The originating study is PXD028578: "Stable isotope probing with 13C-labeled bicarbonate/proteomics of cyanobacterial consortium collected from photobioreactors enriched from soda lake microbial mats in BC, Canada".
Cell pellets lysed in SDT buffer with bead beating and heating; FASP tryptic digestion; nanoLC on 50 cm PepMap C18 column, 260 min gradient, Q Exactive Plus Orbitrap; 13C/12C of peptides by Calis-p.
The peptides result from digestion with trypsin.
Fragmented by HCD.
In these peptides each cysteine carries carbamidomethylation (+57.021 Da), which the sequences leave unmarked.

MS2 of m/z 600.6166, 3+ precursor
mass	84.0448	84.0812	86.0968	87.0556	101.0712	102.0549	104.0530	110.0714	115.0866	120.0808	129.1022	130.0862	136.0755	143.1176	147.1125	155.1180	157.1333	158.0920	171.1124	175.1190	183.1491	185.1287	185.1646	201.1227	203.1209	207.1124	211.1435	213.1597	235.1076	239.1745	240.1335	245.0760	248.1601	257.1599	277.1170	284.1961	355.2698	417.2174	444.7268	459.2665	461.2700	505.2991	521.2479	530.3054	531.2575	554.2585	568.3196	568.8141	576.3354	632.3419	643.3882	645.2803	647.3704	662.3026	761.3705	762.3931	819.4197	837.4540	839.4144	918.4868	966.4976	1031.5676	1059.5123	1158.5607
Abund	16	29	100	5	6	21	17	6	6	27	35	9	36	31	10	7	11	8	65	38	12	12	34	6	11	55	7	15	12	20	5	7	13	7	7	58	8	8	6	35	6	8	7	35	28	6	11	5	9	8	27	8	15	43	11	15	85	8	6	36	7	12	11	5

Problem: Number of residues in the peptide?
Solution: 14 residues long.

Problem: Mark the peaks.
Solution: 662.3026 y5, 175.1190 y1, 136.0755 Imm-Y, 84.0812 Imm-K-NH3, 531.2575 y4, 120.0808 b2-H2O^2+, 102.0549 Imm-E, 104.0530 Imm-M, 84.0448 Imm-E-H2O, 761.3705 y6, 632.3419 b5, 158.0920 y1-NH3, 417.2174 y3, 645.2803 y5-NH3, 257.1599 b2, 101.0712 Imm-Q, 87.0556 Imm-N, 240.1335 b2-NH3

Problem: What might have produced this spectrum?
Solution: KQVFEYDEVMNNQR
Estimated confidence: 0.99
Probably mixed in: VALVGDAAGTVTK [z=2] - 147.1125 y1, 171.1124 b2, 248.1601 y2, 284.1961 b3, 505.2991 y5, 576.3354 y6, 647.3704 y7, 762.3931 y8, 819.4197 y9, 918.4868 y10, 1031.5676 y11